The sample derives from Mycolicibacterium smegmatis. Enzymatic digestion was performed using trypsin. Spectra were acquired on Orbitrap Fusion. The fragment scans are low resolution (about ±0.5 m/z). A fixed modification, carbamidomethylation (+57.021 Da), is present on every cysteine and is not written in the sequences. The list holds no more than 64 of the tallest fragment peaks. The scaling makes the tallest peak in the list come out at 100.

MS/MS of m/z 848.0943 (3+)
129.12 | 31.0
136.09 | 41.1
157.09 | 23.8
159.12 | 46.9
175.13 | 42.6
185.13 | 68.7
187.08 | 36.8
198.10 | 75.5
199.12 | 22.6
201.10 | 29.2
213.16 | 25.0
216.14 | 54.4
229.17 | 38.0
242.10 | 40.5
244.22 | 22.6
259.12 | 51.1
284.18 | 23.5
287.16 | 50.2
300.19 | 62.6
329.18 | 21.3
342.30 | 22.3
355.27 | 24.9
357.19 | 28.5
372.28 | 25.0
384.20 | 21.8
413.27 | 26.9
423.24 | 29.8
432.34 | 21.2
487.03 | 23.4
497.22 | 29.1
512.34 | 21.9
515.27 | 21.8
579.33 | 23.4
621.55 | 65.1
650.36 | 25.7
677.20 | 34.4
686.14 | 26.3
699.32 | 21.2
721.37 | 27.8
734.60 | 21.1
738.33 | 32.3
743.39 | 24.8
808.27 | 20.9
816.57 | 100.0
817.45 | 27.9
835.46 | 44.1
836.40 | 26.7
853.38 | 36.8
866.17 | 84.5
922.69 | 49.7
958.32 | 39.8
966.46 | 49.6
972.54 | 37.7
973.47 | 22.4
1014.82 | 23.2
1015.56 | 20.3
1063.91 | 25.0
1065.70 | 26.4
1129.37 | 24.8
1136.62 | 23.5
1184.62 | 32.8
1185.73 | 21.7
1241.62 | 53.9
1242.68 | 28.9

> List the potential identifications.
ASGALDLALVFNEGPDHNAAGVFTR
Confidence: 0.99

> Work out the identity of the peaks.
m/z 157.09: y1-H2O
m/z 159.12: b2
m/z 175.13: y1
m/z 198.10: b3-H2O
m/z 216.14: b3
m/z 259.12: y2-NH3 or a4
m/z 287.16: b4
m/z 372.28: a5
m/z 423.24: y3
m/z 487.03: y9++
m/z 497.22: b6-H2O
m/z 515.27: b6
m/z 579.33: y5
m/z 621.55: y12++
m/z 650.36: y6
m/z 686.14: y13++
m/z 699.32: b8
m/z 721.37: y7
m/z 816.57: y15++
m/z 835.46: y8
m/z 836.40: y8 iso1
m/z 866.17: y16++
m/z 922.69: y17++
m/z 958.32: y18++
m/z 972.54: y9
m/z 973.47: y9 iso1
m/z 1014.82: y19++
m/z 1184.62: y11
m/z 1185.73: y11 iso1
m/z 1241.62: y12
m/z 1242.68: y12 iso1

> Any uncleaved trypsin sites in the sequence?
None.

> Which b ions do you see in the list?
b2, b3, b4, b6 and b8.

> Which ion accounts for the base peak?
Ion y15++ is the peak at m/z 816.57: the last 15 residues (FNEGPDHNAAGVFTR), charge 2+.

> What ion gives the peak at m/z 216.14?
The ion b3 gives the peak at m/z 216.14; it corresponds to the first 3 residues (ASG), charge 1+.